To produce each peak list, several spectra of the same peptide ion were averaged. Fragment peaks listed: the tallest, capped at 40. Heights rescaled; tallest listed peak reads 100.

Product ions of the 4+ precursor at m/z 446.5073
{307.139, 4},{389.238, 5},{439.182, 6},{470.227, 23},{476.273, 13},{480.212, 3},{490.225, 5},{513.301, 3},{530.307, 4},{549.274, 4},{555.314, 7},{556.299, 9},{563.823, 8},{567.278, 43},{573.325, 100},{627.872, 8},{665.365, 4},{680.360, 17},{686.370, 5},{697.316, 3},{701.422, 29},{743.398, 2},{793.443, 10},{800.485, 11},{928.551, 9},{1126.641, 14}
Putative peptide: SVGPSTKPTQVKPSTLR
Match probability: 99%
Elemental formula: C77H135N23O25; Explained intensity: 61%
Explained peaks: y3 at 389.24, y4 at 476.27, y5 at 573.33, y6 at 701.42, y7 at 800.49, y8 at 928.55, y10 at 1126.64, y10 2+ at 563.82, y11 2+ at 627.87, y5-H2O at 555.31, y5-NH3 at 556.30

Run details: Sampled organism(s): Zea mays. The experiment used CID for fragmentation.